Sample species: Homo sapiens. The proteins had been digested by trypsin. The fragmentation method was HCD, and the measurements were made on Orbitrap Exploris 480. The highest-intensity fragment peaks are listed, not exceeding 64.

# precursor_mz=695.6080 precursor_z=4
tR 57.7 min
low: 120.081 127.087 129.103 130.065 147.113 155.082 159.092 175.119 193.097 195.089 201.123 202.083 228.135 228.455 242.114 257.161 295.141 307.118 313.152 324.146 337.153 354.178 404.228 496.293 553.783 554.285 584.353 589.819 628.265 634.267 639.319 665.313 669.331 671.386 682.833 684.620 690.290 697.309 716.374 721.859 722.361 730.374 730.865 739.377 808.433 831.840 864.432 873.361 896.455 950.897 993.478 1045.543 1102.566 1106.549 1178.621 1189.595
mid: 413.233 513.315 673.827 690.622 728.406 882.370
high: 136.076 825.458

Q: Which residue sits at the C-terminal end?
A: Arginine (R).

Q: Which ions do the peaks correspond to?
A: 175.119 = y1 +R | 513.315 = y4 +PLQ | 257.161 = y4(2+) | 584.353 = y5 +A | 671.386 = y6 +S | 728.406 = y7 +G | 825.458 = y8 +P | 413.233 = y8(2+) | 1045.543 = y10 +GY | 1102.566 = y11 +G | 1189.595 = y12 +S | 195.089 = b2 +HG | 864.432 = b8 | 993.478 = b9 +E | 553.783 = b10(2+) +L | 639.319 = b12(2+) +NG | 682.833 = b13(2+) +S | 739.377 = b14(2+) +I | 896.455 = b18(2+) | 496.293 = y4-17 | 808.433 = y8-17 | 404.228 = y8-18(2+) | 673.827 = b13-18(2+) | 730.374 = b14-18(2+) | 730.865 = b14-17(2+) | 127.087 = int(PG-28) | 155.082 = int(PG) | 201.123 = int(SI) | 202.083 = int(SGG) | 228.135 = int(NL) | 242.114 = int(PGS) | 313.152 = int(PGSA) | 136.076 = imm(Y) | 554.285 = b10(2+) iso1

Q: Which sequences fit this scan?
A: {"HGANKENLELNGSILSGGYPGSAPLQR": "99%"}

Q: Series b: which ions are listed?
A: b2, b8, b9, b10, b12, b13, b14 and b18.

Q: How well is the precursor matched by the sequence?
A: By calculation the m/z is 695.6085, which means an error of -0.7 ppm.

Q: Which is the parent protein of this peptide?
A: Protein regulator of cytokinesis 1 (PRC1, O43663), residues 542 to 568.